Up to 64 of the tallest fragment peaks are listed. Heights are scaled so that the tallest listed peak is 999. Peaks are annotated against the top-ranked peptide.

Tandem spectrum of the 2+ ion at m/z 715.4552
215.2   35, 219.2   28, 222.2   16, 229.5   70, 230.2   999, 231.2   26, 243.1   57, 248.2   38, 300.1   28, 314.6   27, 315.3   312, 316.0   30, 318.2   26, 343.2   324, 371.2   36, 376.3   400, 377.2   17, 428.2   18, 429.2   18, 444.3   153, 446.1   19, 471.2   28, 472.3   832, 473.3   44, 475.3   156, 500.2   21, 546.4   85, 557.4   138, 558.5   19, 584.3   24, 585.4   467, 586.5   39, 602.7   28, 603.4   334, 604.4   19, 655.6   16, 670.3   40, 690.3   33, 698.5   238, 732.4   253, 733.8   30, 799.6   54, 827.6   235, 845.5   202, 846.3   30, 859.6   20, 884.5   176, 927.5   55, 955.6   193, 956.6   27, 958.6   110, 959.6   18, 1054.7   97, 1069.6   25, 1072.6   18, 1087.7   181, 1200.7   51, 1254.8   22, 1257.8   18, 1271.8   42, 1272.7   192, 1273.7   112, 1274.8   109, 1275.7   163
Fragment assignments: 376.3 y1+ +K[+229.1629]; 475.3 y2+ +V; 546.4 y3+ +A; 603.4 y4+ +G; 732.4 y5+ +E; 845.5 y6+ +I; 958.6 y7+ +I; 1087.7 y8+ +E; 343.2 b1+ +[+229.1629]-I; 472.3 b2+ +E; 585.4 b3+ +I; 698.5 b4+ +I; 884.5 b6+ +EG; 955.6 b7+ +A; 1054.7 b8+ +V; 1069.6 y8-H2O+; 315.3 a1+; 444.3 a2+; 557.4 a3+; 927.5 a7+; 827.6 b5+ or y6-H2O+; 377.2 y1+ 13C; 473.3 b2+ 13C; 604.4 y4+ 13C; 846.3 y6+ 13C; 956.6 b7+ 13C; 959.6 y7+ 13C
Rank 1: [+229.1629]-IEIIEGAVK[+229.1629]
ID confidence: 99%
Modified residues: a TMT 6/10/11-plex tag on the N-terminus and a TMT 6/10/11-plex tag on K9 | Elemental formula: C60[13C]8H118N12[15N]2O18 | Intensity explained: 67% | Protein match: Transmembrane protein 45B (Tmem45b, Q8VCZ2) | Position in protein: 47-55 | Taxon: Mus musculus | Stretches of unproven order: none

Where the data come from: Source species: Mus musculus. Protease used: trypsin. Instrument: Orbitrap Eclipse. Low-resolution MS/MS; allow 0.5 m/z on fragment masses.